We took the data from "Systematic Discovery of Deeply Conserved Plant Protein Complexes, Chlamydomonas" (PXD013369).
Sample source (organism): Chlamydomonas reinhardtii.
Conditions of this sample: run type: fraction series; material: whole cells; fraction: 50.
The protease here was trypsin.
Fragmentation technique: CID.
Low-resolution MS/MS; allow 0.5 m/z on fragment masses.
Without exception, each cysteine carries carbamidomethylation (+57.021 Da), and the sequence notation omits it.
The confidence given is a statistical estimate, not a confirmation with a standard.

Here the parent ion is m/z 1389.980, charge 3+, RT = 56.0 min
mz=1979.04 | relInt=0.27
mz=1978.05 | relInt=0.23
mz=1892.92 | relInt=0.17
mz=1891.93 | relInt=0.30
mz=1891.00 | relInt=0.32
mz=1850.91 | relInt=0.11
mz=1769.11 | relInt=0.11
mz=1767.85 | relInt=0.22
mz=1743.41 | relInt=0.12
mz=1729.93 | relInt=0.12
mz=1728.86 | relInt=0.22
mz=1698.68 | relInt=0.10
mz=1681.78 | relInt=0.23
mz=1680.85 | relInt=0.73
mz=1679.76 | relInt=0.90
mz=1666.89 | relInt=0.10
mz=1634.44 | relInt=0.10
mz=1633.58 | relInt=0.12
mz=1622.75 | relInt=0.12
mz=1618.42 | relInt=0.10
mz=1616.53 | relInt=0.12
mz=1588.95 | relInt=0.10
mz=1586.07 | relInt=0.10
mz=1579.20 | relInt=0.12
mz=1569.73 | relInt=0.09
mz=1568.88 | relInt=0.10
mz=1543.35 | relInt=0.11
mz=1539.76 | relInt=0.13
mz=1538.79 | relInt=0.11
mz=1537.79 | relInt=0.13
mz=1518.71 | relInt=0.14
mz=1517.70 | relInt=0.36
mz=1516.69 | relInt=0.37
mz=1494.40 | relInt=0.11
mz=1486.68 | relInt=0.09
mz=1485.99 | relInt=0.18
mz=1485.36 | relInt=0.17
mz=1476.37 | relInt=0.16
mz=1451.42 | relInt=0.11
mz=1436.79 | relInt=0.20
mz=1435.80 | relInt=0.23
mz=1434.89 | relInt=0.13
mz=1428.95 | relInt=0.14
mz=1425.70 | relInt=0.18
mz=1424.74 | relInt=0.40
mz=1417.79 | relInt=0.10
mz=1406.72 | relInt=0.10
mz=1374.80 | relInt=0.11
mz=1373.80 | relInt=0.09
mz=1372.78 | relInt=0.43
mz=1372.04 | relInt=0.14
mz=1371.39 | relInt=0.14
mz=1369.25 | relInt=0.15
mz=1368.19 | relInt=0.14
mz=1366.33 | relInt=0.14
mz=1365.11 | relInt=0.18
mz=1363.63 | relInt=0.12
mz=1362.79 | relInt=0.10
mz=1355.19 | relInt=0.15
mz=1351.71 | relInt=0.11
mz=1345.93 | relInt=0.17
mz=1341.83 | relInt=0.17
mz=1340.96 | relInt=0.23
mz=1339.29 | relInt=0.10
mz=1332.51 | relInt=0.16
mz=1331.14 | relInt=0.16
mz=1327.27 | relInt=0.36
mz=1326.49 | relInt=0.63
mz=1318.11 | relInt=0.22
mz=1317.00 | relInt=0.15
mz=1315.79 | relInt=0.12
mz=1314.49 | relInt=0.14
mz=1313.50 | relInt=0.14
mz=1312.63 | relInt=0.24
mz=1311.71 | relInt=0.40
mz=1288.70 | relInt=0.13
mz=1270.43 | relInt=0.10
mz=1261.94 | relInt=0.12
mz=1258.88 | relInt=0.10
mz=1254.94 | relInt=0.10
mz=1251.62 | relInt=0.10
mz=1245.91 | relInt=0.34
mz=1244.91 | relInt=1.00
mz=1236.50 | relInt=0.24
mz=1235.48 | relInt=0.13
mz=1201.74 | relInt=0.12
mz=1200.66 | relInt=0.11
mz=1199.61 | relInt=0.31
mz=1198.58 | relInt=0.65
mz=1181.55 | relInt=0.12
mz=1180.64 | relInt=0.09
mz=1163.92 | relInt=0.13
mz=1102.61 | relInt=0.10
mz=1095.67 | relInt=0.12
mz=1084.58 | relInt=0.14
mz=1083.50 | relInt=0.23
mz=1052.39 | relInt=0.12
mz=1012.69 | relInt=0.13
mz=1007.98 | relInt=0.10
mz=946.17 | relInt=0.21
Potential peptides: {"LDGYGQPHEDASFVYPDNLASPQQILIDASNGASDYGNK isolated at M+1": "40%", "LDGYGQPHEDASFVYPDNLASPQQ[Deamidated]ILIDASNGASDYGNK": "25%", "LDGYGQPHEDASFVYPDN[Deamidated]LASPQQILIDASNGASDYGNK": "15%", "another sequence or form": "20%"}
Neutral mass: 4166.918 Da (M+1 peak)
Peak assignments for the leading candidate: y11 = 1083.50; y11 isotope = 1084.58; b20^2+ = 1095.67; y12-NH3 = 1181.55; y12 = 1198.58; y12 isotope = 1199.61; y24^2+ = 1244.91; b23^2+ = 1251.62; y13 = 1311.71; y13 isotope = 1312.63; b24^2+ = 1315.79; y25^2+ = 1326.49; y14-H2O = 1406.72; y14 = 1424.74; y14 isotope = 1425.70; b26^2+ = 1428.95; b27^2+ = 1485.36; b14 = 1516.69; b14 isotope = 1517.70; y15 = 1537.79; y15 isotope = 1538.79; y30^2+ = 1586.07; b15 = 1679.76; b15 isotope = 1680.85; y18 = 1891.00; y19 = 1978.05; y19 isotope = 1979.04